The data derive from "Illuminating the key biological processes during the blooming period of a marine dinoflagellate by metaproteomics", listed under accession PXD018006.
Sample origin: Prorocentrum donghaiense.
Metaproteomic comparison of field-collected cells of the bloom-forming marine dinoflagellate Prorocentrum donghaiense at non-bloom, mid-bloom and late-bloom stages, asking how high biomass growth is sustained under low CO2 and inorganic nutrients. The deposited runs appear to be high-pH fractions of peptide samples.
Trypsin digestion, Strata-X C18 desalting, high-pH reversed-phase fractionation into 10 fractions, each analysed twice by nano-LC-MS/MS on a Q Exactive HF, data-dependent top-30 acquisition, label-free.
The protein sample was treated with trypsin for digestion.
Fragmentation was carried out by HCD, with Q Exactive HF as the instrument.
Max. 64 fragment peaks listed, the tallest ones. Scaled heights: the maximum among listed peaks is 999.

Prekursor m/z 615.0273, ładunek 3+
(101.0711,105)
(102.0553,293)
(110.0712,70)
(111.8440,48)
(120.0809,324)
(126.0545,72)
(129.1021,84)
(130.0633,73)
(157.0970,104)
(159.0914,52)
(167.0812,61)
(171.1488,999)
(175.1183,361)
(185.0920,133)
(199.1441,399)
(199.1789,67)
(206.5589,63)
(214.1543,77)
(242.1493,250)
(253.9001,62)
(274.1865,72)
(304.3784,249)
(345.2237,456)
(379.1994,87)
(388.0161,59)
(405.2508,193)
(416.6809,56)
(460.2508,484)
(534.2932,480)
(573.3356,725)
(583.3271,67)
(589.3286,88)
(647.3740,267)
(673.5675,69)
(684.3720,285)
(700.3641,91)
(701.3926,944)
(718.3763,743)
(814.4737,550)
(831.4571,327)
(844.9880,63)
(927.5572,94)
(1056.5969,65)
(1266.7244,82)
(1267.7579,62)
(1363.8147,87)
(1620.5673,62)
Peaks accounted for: y1 = 175.1183, y2 = 274.1865, y3 = 345.2237, y4 = 460.2508, y5 = 573.3356, y6 = 701.3926, y7 = 814.4737, y8 = 927.5572, y9 = 1056.5969, y11 = 1266.7244, b2 = 199.1441, y6-NH3 = 684.3720, a2 = 171.1488, internal PS-CO = 157.0970, internal PS-H2O = 167.0812, internal PS = 185.0920, internal LQ-CO = 214.1543, internal LQ = 242.1493, internal PSPP = 379.1994, internal PPPL = 405.2508, internal PPPLE = 534.2932, internal PSPPPL = 589.3286, internal PPPLEI = 647.3740, imm. Q = 101.0711, imm. E = 102.0553
Interpretation: VVPSPPPLEILQIDAVR [99%]
PTMs: none; Formula: C85H143N21O24; Intensity explained: 73%; Backbone bonds with an ion: 11 of 16; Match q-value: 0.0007; Neutral mass: 1842.060 Da; Order not shown by the fragments: P3-P6, P7-L8